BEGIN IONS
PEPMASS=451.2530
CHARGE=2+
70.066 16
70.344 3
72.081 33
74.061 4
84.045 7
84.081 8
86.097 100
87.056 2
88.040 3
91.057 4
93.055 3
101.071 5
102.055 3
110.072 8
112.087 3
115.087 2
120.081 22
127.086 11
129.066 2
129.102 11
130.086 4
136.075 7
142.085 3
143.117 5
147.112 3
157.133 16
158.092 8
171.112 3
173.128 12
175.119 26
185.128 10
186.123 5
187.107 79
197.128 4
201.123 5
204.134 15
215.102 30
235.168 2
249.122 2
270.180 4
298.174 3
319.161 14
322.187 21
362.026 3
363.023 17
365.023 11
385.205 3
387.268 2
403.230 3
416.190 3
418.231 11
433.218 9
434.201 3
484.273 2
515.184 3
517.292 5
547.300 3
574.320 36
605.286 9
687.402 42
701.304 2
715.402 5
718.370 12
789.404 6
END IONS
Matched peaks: {"imm(V)": 72.081, "imm(K-NH3)": 84.081, "imm(L/I)": 86.097, "a1": 88.040, "y1-H2O": 129.102, "y1-NH3": 130.086, "internal LG-CO": 143.117, "y1": 147.112, "internal LG": 171.112, "y2-H2O": 186.123, "a2": 187.107, "y2": 204.134, "b2": 215.102, "internal VLG": 270.180, "y3": 319.161, "b4": 385.205, "y4": 418.231, "b5": 484.273, "y5": 517.292, "y6": 574.320, "y7": 687.402}
First choice: DVLGVVDGK
Posterior probability: 99%
Modifications: none; Theoretical neutral mass: 900.4916 Da; Error: -0.2 ppm; Share of listed intensity explained: 58%; Cleavages seen: 7 of 8

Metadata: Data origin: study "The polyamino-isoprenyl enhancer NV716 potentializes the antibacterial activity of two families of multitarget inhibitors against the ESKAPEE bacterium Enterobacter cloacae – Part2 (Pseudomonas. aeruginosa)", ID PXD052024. Sample: Pseudomonas aeruginosa BWHPSA046. Sample conditions: strain: PAO1; material: total cell lysate; extract: streptavidin enrichment of desthiobiotin-clicked proteins. Digest: trypsin. Instrument of acquisition: Q Exactive Plus. The software merged each recognised isotope cluster into one peak at charge 1.